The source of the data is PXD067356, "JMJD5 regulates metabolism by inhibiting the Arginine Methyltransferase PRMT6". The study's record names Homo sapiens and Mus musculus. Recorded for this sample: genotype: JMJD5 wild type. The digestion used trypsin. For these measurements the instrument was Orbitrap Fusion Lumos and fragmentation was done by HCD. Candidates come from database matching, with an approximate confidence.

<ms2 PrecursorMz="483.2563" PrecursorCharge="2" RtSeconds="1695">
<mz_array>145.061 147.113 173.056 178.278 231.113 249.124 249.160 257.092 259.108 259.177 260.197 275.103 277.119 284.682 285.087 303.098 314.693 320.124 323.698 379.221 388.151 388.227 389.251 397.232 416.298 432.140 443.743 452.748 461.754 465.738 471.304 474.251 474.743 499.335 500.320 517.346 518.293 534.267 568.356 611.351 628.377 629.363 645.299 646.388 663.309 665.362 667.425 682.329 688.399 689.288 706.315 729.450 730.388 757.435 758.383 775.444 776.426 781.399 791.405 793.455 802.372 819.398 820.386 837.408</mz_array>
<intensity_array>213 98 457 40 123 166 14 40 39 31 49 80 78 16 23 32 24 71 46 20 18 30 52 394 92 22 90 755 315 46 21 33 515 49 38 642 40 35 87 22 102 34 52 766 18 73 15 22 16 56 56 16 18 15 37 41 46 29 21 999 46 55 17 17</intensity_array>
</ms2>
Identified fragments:
147.113 → y1 +K
260.197 → y2 +L
416.298 → y3 +R
517.346 → y4 +T
259.177 → y4 2+
646.388 → y5 +E
323.698 → y5 2+
793.455 → y6 +F
397.232 → y6 2+
173.056 → b1 +[Carbamyl]-E
320.124 → b2 +F
706.315 → b5 +ETR
819.398 → b6 +L
499.335 → y4-H2O
500.320 → y4-NH3
628.377 → y5-H2O
629.363 → y5-NH3
314.693 → y5-H2O 2+
775.444 → y6-H2O
776.426 → y6-NH3
388.227 → y6-H2O 2+
689.288 → b5-NH3
802.372 → b6-NH3
145.061 → a1
791.405 → a6
474.251 → precursor-H2O 2+
474.743 → precursor-NH3 2+
249.124 → FE-CO internal
259.108 → FE-H2O internal
277.119 → FE internal
534.267 → FETR internal
Best match: [Carbamyl]-EFETRLK - probable
Molecular formula: C42H68N12O14 | Calculated mass: 964.4978 Da | Matched intensity: 71% | Bond coverage: 6 of 6 | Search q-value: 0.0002 | Measured neutral mass: 964.498 Da | Order taken from the database: none